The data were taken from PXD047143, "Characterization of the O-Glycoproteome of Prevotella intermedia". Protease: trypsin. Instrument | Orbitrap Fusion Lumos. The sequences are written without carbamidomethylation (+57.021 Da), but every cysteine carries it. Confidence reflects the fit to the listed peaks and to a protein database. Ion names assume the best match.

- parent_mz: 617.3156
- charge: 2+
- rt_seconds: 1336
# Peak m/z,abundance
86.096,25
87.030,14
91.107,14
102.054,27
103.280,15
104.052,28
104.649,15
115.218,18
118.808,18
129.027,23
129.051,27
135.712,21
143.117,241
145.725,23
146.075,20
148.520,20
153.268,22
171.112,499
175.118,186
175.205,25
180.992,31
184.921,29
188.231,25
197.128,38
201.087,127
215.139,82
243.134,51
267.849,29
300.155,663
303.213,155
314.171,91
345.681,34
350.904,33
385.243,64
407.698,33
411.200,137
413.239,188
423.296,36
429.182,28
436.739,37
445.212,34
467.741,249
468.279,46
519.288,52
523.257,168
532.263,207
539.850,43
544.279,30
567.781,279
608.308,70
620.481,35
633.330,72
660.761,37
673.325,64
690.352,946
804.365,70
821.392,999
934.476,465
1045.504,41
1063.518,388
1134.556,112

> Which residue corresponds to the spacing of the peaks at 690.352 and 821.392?
A difference of 131.040 is observed; it matches methionine (M), residue mass 131.040.

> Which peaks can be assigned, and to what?
175.118: y1 +R, 303.213: y2 +K, 519.288: y4 +SE, 633.330: y5 +N, 690.352: y6 +G, 345.681: y6^2+, 821.392: y7 +M, 411.200: y7^2+, 934.476: y8 +L, 467.741: y8^2+, 1063.518: y9 +E, 532.263: y9^2+, 1134.556: y10 +A, 567.781: y10^2+, 171.112: b2 +VA, 300.155: b3 +E, 413.239: b4 +L, 544.279: b5 +M, 673.325: y6-17, 804.365: y7-17, 1045.504: y9-18, 523.257: y9-18^2+, 143.117: a2, 385.243: a4, 608.308: parent-18^2+, 201.087: AE internal, 215.139: EL-28 internal, 243.134: EL internal, 314.171: AEL internal, 445.212: AELM internal, 86.096: imm L/I, 102.054: imm E, 104.052: imm M

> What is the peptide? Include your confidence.
- VAELMGNSEKR, confident

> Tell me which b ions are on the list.
b2, b3, b4 and b5.

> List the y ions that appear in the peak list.
y1, y2, y4, y5, y6, y7, y8, y9 and y10.

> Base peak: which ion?
m/z 821.392 represents y7, namely the last 7 residues (MGNSEKR), charge 1+.

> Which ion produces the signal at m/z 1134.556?
Ion y10 is the peak at m/z 1134.556: the last 10 residues (AELMGNSEKR), charge 1+.